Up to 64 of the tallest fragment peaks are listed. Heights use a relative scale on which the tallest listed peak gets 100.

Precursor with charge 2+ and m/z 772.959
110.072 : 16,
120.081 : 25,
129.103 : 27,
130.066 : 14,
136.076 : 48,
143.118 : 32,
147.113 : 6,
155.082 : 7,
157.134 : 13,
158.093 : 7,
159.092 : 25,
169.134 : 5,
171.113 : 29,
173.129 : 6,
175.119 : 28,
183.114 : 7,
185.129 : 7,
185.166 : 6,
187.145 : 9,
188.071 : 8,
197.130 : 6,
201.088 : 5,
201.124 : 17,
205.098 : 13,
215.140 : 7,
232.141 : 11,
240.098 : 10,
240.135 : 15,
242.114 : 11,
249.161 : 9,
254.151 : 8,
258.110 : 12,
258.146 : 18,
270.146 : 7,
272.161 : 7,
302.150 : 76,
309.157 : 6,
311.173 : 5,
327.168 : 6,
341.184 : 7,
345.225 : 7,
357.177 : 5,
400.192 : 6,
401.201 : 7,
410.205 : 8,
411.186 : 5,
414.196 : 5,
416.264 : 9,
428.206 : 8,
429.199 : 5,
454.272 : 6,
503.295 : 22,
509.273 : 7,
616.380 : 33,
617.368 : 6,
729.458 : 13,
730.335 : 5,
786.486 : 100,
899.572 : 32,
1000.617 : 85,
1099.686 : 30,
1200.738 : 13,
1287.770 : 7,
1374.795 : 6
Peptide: GLSSTVTLGIISALGR - 99%
Calculated mass: 1543.8934 Da
Share of listed intensity explained: 58%
Observed mass: 1543.903 Da
Peptide ends: one end was not made by the enzyme
Assigned peaks:
110.072 : 16 "?",
120.081 : 25 "?",
129.103 : 27 "?",
130.066 : 14 "?",
136.076 : 48 "?",
143.118 : 32 "a2",
147.113 : 6 "?",
155.082 : 7 "?",
157.134 : 13 "internal AL-CO",
158.093 : 7 "y1-NH3",
159.092 : 25 "?",
169.134 : 5 "?",
171.113 : 29 "b2",
173.129 : 6 "internal LS-CO",
175.119 : 28 "y1",
183.114 : 7 "internal LS-H2O",
185.129 : 7 "internal AL",
185.166 : 6 "?",
187.145 : 9 "internal TL-CO",
188.071 : 8 "?",
197.130 : 6 "internal TL-H2O",
201.088 : 5 "?",
201.124 : 17 "internal LS",
205.098 : 13 "?",
215.140 : 7 "internal TL",
232.141 : 11 "y2",
240.098 : 10 "?",
240.135 : 15 "b3-H2O",
242.114 : 11 "?",
249.161 : 9 "?",
254.151 : 8 "internal TLG-H2O",
258.110 : 12 "?",
258.146 : 18 "b3",
270.146 : 7 "?",
272.161 : 7 "internal TLG",
302.150 : 76 "?",
309.157 : 6 "?",
311.173 : 5 "?",
327.168 : 6 "b4-H2O",
341.184 : 7 "?",
345.225 : 7 "y3",
357.177 : 5 "?",
400.192 : 6 "?",
401.201 : 7 "?",
410.205 : 8 "?",
411.186 : 5 "?",
414.196 : 5 "?",
416.264 : 9 "y4",
428.206 : 8 "?",
429.199 : 5 "?",
454.272 : 6 "?",
503.295 : 22 "y5",
509.273 : 7 "?",
616.380 : 33 "y6",
617.368 : 6 "?",
729.458 : 13 "y7",
730.335 : 5 "?",
786.486 : 100 "y8",
899.572 : 32 "y9",
1000.617 : 85 "y10",
1099.686 : 30 "y11",
1200.738 : 13 "y12",
1287.770 : 7 "y13",
1374.795 : 6 "y14"

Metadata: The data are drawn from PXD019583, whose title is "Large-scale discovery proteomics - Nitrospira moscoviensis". The analysed material came from Nitrospira moscoviensis. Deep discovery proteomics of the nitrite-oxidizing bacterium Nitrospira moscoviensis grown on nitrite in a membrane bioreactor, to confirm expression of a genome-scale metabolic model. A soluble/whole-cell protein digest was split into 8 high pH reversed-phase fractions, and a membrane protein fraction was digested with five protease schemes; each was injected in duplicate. Conditions of this sample: strain: M-1; genome: NZ_CP011801.1; material: cells; medium: NOB mineral salts medium with nitrite; setting: membrane bioreactor, steady state; extract: membrane protein fraction (DDM solubilised). The proteins were cleaved with trypsin. The instrument in this experiment was Q Exactive.